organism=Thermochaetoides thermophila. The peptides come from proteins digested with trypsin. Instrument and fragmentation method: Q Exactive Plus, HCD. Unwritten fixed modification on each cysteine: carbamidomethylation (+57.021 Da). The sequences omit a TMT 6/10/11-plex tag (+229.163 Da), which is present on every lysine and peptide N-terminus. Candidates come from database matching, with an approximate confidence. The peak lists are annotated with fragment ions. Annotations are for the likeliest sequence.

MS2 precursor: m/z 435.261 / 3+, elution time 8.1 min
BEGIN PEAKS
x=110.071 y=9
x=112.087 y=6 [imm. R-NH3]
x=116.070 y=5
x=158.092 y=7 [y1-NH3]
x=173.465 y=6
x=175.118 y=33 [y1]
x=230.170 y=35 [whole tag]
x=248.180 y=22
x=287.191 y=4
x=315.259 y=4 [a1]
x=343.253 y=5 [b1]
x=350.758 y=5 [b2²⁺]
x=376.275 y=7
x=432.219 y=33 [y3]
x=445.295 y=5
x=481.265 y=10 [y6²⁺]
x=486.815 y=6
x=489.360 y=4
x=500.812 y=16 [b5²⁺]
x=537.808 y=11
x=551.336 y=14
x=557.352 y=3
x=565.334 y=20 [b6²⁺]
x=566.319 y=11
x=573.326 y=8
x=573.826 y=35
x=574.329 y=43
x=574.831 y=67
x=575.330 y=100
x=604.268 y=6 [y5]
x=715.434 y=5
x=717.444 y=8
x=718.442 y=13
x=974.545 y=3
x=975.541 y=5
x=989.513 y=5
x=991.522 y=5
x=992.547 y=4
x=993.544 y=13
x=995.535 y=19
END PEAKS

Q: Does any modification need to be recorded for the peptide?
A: No.

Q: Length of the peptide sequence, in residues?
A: Its length is 7 residues.

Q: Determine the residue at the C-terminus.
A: Arginine, R.

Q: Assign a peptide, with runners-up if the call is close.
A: IKGDQER (very high, 98%)

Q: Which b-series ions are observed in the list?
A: b1, b2, b5 and b6.

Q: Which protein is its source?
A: Band 7 domain-containing protein (CTHT_0019930, G0S372, Chaetomium thermophilum), residues 248 to 254.

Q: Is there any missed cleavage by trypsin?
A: After K2; 1 in total.